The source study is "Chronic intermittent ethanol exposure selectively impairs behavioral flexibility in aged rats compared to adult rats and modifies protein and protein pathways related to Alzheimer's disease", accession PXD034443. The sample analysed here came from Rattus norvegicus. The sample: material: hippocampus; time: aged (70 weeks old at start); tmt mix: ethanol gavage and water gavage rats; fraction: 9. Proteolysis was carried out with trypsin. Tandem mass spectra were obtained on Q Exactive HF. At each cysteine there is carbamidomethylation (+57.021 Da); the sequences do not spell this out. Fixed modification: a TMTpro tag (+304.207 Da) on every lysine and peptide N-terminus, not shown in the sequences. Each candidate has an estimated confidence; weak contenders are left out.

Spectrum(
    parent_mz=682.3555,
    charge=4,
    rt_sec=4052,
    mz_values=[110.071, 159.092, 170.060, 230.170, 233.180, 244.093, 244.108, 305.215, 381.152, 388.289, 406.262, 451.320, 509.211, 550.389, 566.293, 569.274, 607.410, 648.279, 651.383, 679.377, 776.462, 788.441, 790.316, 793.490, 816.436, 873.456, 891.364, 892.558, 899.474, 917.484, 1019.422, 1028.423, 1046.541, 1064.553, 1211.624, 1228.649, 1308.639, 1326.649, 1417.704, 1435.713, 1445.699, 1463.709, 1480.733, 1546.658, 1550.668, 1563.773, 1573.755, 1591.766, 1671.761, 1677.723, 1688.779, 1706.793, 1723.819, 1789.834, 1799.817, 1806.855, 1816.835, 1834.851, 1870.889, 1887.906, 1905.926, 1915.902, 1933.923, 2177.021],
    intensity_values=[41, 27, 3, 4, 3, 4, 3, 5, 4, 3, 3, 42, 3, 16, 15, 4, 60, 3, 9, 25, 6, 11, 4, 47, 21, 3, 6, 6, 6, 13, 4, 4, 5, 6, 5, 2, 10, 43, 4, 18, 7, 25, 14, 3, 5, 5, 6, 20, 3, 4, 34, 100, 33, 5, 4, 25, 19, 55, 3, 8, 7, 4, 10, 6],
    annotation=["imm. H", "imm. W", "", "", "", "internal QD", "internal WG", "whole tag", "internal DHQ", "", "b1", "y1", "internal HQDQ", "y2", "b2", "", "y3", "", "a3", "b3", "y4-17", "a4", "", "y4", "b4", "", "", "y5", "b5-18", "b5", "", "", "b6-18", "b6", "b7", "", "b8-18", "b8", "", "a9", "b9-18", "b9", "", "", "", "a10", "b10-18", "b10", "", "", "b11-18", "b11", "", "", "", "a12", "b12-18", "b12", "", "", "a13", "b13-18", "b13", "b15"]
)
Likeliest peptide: TCIHTFFDHQDQVWGVK [99%]
Modifications: only the fixed ones
Cleavages seen: 16 of 16
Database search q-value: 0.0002
Protein match: Superkiller complex protein 8 (Skic8, Q4V7A0)
Observed mass: 2725.393 Da